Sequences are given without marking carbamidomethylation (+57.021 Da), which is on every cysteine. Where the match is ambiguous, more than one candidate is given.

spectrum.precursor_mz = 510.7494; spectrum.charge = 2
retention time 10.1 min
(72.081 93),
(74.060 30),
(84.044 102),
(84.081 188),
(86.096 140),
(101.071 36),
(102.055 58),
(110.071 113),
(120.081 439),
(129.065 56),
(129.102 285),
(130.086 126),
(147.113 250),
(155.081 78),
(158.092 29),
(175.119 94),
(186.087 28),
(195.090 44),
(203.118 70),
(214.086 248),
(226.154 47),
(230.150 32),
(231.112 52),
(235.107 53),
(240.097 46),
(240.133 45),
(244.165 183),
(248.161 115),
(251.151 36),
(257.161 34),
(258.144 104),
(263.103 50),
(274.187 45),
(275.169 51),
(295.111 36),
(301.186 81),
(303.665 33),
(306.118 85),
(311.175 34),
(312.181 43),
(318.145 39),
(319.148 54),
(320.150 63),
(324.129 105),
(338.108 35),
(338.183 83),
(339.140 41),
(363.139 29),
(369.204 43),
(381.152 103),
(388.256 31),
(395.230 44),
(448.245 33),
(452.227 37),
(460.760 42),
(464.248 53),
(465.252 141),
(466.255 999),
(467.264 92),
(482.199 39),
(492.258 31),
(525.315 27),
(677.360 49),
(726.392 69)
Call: FM[Oxidation]NSHLQK (confidence 80%); or something unlisted (confidence 20%)
Neutral mass: 1019.484 Da
Labelled peaks: 120.08 = F immonium, 129.10 = y1-H2O, 147.11 = y1, 84.08 = K-NH3 immonium, 86.10 = L/I immonium, 130.09 = y1-NH3, 110.07 = H immonium, 258.14 = y2-NH3, 84.04 = Q-NH3 immonium, 338.18 = SHL internal, 726.39 = y6, 231.11 = b2-CH4SO, 275.17 = y2, 339.14 = NSH internal, 452.23 = NSHL internal, 101.07 = Q immonium, 295.11 = b2, 257.16 = y2-H2O, 388.26 = y3, 525.32 = y4

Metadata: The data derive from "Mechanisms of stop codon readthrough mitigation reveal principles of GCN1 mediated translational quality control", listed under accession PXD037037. The study covers Caenorhabditis elegans and Homo sapiens. enzyme=trypsin. Instrument: Q Exactive HF; fragmentation: HCD.